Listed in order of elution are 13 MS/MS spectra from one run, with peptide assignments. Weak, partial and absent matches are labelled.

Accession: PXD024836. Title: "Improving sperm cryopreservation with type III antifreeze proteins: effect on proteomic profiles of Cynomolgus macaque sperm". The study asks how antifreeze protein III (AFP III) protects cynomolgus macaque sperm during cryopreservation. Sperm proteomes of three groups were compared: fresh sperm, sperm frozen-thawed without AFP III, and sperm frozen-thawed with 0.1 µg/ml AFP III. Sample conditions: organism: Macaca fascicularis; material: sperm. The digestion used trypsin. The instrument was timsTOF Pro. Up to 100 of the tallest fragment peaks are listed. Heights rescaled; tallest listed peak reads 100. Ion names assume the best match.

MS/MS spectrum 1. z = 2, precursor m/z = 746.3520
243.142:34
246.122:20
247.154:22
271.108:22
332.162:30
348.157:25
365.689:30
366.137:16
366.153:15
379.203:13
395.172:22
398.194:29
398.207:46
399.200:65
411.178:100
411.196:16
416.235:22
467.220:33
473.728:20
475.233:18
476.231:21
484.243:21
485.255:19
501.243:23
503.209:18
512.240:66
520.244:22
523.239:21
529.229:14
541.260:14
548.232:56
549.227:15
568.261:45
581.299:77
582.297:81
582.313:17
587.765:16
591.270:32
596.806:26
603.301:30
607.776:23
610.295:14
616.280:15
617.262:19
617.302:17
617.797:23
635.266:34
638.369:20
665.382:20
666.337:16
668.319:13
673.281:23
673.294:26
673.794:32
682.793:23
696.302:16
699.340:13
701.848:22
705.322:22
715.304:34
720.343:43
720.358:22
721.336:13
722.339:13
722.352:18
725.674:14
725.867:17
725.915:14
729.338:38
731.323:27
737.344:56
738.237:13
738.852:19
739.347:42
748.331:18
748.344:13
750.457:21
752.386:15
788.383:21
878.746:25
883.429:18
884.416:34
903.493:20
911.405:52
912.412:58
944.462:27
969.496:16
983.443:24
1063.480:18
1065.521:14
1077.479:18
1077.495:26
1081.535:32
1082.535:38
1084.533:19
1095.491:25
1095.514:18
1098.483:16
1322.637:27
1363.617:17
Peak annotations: -
First choice: unidentified

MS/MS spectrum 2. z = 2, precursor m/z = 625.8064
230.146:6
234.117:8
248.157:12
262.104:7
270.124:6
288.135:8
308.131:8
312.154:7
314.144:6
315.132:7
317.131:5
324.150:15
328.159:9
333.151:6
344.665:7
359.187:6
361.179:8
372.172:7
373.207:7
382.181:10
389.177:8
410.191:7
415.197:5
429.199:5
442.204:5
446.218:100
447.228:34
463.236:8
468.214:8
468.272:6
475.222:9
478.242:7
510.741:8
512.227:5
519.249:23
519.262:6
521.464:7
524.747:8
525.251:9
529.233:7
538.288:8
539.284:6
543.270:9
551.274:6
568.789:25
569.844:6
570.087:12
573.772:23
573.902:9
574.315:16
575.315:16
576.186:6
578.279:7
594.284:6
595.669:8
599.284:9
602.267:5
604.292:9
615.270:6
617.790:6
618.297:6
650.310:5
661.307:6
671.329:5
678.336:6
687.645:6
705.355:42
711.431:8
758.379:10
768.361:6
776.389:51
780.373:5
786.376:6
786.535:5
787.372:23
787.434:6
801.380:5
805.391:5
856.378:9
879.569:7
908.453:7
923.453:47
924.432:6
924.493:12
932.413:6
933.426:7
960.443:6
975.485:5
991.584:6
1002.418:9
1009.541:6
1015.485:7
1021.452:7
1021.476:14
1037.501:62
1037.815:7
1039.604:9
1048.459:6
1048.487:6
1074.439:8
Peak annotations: 230.15 y2; 359.19 y3; 446.22 y4; 574.32 y5; 705.36 y6; 776.39 y7; 923.45 y8; 1037.50 y9; 519.26 y9²⁺; 568.79 y10²⁺; 328.16 b3; 475.22 b4; 805.39 b7; 1021.48 b9; 429.20 y4-NH3; 344.67 y6-NH3²⁺; 758.38 y7-H2O; 510.74 y9-NH3²⁺; 529.23 b5-NH3; 787.37 b7-H2O; 447.23 a4; 333.15 int NFA; 478.24 int FAMK
First choice: NVNFAMKSET[Dehydrated]K
Reliability: 0.70
Alternatives: NVNFAMKSE[Dehydrated]TK - 0.10; NVNFAMKS[Dehydrated]ETK - 0.10
Positional isomers that this scan does not fully resolve.

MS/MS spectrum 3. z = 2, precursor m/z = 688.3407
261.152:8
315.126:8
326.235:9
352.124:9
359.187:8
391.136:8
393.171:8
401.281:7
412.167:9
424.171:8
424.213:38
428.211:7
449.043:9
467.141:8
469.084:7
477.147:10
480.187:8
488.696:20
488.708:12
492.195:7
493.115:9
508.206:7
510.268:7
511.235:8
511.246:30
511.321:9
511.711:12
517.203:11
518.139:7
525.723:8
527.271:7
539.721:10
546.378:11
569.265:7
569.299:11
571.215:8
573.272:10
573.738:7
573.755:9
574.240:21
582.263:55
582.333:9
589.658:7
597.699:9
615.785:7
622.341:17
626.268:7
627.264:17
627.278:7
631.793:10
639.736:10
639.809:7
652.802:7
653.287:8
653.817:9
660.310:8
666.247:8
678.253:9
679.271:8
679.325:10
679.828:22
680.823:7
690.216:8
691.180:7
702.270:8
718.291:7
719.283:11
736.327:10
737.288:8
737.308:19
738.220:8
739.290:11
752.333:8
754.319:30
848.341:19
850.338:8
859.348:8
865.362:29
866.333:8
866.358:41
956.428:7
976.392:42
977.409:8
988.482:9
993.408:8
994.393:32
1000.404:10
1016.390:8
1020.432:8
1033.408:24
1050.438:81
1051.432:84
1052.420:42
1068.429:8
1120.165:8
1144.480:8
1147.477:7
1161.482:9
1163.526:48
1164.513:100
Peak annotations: 261.15 y3; 424.21 y4; 511.25 y5; 626.27 y6; 754.32 y7; 865.36 y8; 993.41 y9; 1050.44 y10; 525.72 y10²⁺; 1163.53 y11; 582.26 y11²⁺; 631.79 y12²⁺; 326.24 b3; 511.32 b5; 622.34 b6; 736.33 y7-H2O; 737.31 y7-NH3; 848.34 y8-NH3; 424.17 y8-H2O²⁺; 976.39 y9-NH3; 488.71 y9-NH3²⁺; 1033.41 y10-NH3; 517.20 y10-NH3²⁺; 573.76 y11-NH3²⁺; 679.33 parent-H2O²⁺; 679.83 parent-NH3²⁺
First choice: IVLGQE[Dehydrated]QDSYGGK
Reliability: 0.90
Mods: dehydration on E6

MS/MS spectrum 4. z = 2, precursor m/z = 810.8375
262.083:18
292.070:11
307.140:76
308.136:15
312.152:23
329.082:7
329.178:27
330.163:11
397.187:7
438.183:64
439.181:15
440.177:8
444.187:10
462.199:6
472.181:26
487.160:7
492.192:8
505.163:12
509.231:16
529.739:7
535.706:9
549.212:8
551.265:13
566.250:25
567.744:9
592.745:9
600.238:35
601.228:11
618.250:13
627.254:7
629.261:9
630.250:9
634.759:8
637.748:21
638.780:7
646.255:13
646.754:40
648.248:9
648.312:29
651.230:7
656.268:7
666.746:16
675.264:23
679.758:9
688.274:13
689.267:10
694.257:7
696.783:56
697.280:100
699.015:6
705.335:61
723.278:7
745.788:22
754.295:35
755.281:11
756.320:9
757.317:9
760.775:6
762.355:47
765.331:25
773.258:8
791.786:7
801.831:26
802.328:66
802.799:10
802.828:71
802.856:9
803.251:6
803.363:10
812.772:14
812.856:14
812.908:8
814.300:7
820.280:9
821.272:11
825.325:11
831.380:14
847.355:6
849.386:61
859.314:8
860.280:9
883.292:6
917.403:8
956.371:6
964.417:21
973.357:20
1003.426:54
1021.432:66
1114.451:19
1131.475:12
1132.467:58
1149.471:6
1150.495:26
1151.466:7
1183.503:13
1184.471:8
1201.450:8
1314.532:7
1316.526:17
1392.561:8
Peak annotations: -
First choice: unassigned

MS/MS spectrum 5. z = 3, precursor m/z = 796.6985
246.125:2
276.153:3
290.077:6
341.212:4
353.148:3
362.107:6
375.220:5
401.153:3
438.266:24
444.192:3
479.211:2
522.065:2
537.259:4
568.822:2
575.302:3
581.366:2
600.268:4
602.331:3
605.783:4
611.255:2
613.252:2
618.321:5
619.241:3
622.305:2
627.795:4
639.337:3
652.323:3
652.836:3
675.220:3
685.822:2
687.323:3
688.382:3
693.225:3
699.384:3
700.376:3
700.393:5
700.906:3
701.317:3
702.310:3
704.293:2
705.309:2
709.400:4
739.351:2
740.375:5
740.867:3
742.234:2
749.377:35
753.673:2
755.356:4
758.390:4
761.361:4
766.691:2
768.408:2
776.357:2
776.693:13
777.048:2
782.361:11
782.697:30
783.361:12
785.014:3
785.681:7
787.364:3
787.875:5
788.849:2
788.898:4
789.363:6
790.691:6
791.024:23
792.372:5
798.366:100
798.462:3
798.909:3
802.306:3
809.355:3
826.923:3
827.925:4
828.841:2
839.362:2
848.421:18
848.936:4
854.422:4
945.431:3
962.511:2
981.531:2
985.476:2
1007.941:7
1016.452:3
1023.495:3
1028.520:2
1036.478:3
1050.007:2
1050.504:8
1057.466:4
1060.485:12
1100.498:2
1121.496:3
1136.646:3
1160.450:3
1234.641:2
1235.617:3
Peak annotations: 276.15 y2; 375.22 y3; 575.30 y5; 688.38 y6; 848.42 y7; 985.48 y8; 622.31 y10²⁺; 1050.01 y17²⁺; 290.08 b2; 693.23 b5; 1016.45 b8; 702.31 b11²⁺; 1121.50 b18²⁺; 675.22 b5-H2O; 790.69 parent-H2O³⁺; 791.02 parent-NH3³⁺
First choice: EC[Carbamidomethyl]C[Carbamidomethyl]DKPLLEK[Carbamyl]SHC[Carbamidomethyl]IAEVEK
Reliability: 0.75

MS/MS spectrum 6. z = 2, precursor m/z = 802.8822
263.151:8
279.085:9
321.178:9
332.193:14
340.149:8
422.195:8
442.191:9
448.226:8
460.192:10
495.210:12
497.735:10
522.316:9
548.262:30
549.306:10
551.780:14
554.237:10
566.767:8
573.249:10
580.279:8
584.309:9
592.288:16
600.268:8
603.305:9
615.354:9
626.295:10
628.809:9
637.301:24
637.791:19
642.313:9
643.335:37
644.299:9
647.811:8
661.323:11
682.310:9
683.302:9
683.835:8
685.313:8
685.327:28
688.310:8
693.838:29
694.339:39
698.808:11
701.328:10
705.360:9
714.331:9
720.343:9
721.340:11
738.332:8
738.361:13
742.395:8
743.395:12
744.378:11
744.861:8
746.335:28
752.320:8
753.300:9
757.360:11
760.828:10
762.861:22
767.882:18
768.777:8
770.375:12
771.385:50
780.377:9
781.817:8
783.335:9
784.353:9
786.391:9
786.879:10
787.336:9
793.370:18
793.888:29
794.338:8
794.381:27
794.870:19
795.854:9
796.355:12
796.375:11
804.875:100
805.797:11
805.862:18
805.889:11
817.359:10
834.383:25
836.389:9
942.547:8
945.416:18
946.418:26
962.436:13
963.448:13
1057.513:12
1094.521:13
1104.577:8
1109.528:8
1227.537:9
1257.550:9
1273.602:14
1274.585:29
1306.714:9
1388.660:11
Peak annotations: -
First choice: none found

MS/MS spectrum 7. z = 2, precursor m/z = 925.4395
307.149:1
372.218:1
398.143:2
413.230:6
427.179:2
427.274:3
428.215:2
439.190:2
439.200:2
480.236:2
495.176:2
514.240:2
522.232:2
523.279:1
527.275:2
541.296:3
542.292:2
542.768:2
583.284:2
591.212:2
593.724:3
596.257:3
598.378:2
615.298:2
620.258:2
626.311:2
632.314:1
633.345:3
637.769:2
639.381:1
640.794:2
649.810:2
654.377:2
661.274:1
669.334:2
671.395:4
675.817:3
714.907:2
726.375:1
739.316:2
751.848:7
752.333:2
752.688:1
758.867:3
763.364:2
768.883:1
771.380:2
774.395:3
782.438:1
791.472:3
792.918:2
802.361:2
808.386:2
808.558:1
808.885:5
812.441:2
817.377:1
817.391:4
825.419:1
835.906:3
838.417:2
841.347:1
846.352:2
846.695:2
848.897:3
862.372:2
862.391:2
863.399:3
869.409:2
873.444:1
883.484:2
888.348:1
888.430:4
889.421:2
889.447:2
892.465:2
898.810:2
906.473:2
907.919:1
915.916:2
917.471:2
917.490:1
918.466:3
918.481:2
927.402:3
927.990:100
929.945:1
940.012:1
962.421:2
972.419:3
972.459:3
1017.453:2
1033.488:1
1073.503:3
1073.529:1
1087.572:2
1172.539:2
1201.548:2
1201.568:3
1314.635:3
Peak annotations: -
First choice: unknown

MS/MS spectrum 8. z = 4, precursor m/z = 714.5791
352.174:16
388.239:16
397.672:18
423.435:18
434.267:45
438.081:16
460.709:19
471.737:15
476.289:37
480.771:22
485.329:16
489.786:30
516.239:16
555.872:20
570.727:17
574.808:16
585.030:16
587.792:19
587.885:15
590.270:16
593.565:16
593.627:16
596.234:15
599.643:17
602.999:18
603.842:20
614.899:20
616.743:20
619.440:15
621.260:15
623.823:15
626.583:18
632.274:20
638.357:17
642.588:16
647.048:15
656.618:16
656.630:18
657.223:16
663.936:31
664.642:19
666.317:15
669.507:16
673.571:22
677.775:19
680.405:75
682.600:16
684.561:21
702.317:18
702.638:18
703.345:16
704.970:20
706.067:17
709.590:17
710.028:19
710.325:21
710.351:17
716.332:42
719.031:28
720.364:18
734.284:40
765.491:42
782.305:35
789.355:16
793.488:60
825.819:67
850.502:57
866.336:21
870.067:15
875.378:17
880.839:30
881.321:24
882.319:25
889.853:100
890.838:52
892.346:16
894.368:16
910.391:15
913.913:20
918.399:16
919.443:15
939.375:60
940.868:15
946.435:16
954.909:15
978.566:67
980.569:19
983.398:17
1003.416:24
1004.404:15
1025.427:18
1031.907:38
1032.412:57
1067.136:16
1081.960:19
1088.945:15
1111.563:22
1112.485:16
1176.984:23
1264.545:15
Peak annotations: -
First choice: not identified

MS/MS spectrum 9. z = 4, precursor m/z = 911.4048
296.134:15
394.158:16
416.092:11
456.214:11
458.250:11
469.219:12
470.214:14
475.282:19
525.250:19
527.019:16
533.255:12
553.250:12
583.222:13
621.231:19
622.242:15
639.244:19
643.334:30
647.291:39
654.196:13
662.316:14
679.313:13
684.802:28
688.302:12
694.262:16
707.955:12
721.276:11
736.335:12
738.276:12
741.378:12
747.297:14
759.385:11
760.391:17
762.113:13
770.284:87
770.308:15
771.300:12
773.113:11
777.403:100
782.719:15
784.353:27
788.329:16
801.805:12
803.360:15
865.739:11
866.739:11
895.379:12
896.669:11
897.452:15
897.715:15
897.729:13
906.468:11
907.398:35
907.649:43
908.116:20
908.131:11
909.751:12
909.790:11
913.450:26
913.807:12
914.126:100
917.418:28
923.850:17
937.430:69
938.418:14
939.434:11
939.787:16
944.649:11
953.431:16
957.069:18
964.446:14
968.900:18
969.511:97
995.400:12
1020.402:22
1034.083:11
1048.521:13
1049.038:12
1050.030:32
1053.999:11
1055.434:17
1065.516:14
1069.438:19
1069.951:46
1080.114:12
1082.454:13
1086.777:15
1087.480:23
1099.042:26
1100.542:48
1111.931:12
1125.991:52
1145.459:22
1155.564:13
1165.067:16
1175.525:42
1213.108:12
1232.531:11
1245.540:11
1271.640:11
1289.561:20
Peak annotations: 475.28 y4; 777.40 y7; 937.43 y8; 469.22 y8²⁺; 533.26 y9²⁺; 647.29 y11²⁺; 964.45 y17²⁺; 394.16 b3; 639.24 b6; 770.28 b7; 995.40 b9; 801.81 b14²⁺; 1069.44 b19²⁺; 1125.99 b20²⁺; 1175.53 b21²⁺; 1232.53 b22²⁺; 1289.56 b23²⁺; 458.25 y4-NH3; 759.39 y7-H2O; 760.39 y7-NH3; 688.30 y12-NH3²⁺; 621.23 b6-H2O; 456.21 int VNNQ
First choice: C[Pyro-carbamidomethyl]IHSSAMPQNYQDSLGHEVIVNNQC[Carbamidomethyl]STNSLQK
Reliability: 0.35

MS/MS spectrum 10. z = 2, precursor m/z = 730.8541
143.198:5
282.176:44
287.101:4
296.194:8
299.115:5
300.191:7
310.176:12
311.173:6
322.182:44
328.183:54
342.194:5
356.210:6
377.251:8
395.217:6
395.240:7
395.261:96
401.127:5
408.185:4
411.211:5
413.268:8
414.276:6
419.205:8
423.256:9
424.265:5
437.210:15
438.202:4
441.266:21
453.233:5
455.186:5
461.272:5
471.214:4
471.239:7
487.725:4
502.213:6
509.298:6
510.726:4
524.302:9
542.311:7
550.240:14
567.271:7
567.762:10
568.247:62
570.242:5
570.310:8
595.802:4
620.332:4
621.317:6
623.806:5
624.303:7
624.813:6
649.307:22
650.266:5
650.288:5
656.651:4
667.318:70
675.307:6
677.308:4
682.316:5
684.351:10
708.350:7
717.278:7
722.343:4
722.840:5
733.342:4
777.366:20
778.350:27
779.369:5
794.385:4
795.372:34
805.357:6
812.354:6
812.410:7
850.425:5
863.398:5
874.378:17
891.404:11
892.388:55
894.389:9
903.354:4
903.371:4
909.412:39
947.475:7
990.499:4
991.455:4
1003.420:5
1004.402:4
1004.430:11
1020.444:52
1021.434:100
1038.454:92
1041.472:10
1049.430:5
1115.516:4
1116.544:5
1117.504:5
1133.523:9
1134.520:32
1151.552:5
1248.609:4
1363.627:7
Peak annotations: 322.18 y2; 437.21 y3; 568.25 y4; 667.32 y5; 795.37 y6; 909.41 y7; 1020.44 y8; 510.73 y8²⁺; 1133.52 y9; 567.27 y9²⁺; 623.81 y10²⁺; 328.18 b3; 441.27 b4; 550.24 y4-H2O; 650.29 y5-NH3; 778.35 y6-NH3; 891.40 y7-H2O; 892.39 y7-NH3; 1003.42 y8-NH3; 502.21 y8-NH3²⁺; 1115.52 y9-H2O; 310.18 b3-H2O; 423.26 b4-H2O; 649.31 b6-NH3; 777.37 b7-NH3; 300.19 a3; 413.27 a4; 722.34 parent-NH3²⁺; 624.30 y10²⁺ M+1; 722.84 parent-NH3²⁺ M+1
First choice: VDIIE[Dehydrated]NQVMDFR
Reliability: 0.85
Mods: dehydration on E5

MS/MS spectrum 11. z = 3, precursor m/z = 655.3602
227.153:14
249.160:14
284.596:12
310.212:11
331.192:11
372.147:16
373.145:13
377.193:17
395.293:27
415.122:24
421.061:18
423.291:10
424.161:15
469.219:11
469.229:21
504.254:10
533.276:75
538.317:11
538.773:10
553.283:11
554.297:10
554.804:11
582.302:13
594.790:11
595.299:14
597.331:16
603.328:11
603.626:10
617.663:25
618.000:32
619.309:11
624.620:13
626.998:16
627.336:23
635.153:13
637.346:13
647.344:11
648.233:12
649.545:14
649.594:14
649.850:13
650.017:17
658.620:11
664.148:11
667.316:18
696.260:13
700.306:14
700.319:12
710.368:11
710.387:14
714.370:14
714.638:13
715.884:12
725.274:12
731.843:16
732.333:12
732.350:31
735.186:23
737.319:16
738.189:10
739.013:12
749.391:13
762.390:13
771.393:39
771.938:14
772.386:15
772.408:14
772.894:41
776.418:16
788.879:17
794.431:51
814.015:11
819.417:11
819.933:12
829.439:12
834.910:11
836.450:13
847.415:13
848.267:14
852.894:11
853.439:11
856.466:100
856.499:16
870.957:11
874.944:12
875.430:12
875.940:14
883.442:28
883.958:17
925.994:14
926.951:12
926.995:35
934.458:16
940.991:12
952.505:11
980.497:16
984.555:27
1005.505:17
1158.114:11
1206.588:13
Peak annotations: 856.47 y7; 984.56 y8; 649.85 y10²⁺; 762.39 y12²⁺; 925.99 y15²⁺; 617.66 y15³⁺; 538.32 b5; 794.43 b7; 554.80 b9²⁺; 603.33 b10²⁺; 310.21 b3-H2O; 423.29 b4-H2O; 776.42 b7-H2O; 715.88 b12-NH3²⁺; 836.45 b14-H2O²⁺; 618.00 y15³⁺ M+1
First choice: LITIN[Ammonia-loss]QQWKPIEELQK
Reliability: 0.45
Alternatives: LITINQ[Ammonia-loss]QWKPIEELQK - 0.25
Positional isomers that this scan does not fully resolve.

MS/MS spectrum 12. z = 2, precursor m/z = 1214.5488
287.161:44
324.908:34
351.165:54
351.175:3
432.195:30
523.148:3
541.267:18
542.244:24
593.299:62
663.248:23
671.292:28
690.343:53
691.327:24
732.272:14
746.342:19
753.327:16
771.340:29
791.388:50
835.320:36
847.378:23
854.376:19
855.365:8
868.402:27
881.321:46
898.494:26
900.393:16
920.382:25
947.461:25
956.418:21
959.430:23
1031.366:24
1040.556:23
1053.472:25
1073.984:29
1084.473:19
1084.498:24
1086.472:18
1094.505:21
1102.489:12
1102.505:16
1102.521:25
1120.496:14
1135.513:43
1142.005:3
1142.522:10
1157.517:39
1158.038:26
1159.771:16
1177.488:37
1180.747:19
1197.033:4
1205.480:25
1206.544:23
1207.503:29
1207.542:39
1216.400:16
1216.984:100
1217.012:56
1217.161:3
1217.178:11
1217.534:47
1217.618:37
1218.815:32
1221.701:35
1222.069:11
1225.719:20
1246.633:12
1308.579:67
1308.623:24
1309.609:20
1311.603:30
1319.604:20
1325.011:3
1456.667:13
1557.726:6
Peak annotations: 351.17 y3; 593.30 y5; 690.34 y6; 791.39 y7; 1053.47 y9; 1308.62 y12; 1157.52 y21²⁺; 541.27 b5; 771.34 b7; 1120.50 b10; 1217.53 b11; 753.33 b7-H2O; 854.38 b8-H2O; 855.37 b8-NH3; 956.42 b9-NH3; 1102.51 b10-H2O
First choice: NPISEETTTFPTGDFTPEIGM[Oxidation]K
Reliability: 0.90
Mods: oxidation on M21

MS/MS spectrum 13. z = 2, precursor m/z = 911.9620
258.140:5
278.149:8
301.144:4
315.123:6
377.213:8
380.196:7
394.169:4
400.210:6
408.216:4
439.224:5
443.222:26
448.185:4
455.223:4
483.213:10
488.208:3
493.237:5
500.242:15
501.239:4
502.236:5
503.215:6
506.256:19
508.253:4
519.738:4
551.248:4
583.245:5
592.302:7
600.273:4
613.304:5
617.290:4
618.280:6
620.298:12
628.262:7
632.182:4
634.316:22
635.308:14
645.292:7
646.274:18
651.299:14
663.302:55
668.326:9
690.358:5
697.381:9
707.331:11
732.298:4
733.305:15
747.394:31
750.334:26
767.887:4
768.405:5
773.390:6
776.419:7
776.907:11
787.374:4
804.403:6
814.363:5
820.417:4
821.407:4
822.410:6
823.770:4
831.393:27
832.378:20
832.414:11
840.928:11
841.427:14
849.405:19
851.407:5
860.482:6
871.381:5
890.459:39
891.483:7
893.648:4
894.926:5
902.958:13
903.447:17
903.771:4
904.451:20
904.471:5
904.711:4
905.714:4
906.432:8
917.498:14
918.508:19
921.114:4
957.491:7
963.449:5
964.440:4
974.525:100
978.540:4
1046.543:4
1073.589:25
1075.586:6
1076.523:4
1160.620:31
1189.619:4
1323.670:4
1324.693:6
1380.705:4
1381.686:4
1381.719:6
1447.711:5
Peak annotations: -
First choice: unidentified